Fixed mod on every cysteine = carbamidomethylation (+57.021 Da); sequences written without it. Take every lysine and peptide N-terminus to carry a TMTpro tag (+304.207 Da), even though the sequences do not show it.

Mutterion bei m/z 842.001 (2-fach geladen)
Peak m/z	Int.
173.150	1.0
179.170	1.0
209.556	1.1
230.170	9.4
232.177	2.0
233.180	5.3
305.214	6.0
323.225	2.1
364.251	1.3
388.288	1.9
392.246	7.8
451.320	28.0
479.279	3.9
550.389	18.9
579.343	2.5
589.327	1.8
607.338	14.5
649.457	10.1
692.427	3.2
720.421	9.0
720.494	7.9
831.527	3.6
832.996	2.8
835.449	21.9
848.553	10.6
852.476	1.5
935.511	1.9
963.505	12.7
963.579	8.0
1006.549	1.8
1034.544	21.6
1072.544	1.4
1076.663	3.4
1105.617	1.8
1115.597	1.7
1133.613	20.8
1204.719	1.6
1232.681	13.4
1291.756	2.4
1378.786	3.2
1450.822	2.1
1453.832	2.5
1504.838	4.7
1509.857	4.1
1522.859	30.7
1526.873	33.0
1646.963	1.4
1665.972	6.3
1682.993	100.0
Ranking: {"SSQIDQAVVK": "high, 99%"}
Elemental formula: C61[13C]14H129N15[15N]4O23; Calculated mass: 1681.9860 Da; Intensity explained: 75%; Bonds covered: 9 of 9; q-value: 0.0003; Protein's organism: Python bivittatus
Peak annotations: 305.214 cleaved tag; 364.251 a1; 392.246 b1; 451.320 y1; 479.279 b2; 550.389 y2; 579.343 a3; 589.327 b3-H2O; 607.338 b3; 649.457 y3; 692.427 a4; 720.421 b4; 720.494 y4; 831.527 y5-NH3; 832.996 prec-H2O²⁺; 835.449 b5; 848.553 y5; 935.511 a6; 963.505 b6; 963.579 y6; 1006.549 a7; 1034.544 b7; 1076.663 y7; 1105.617 a8; 1115.597 b8-H2O; 1133.613 b8; 1204.719 y8; 1232.681 b9; 1291.756 y9; 1682.993 prec

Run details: The analysed material came from Python bivittatus. Experimental condition: material: heart ventricle tissue; mixed: pooled feeding timepoints (TMT multiplex). Protein cleavage by trypsin. The instrument was Q Exactive HF-X. Multiply charged fragments may be listed at their singly charged m/z, since the data were charge-deconvoluted.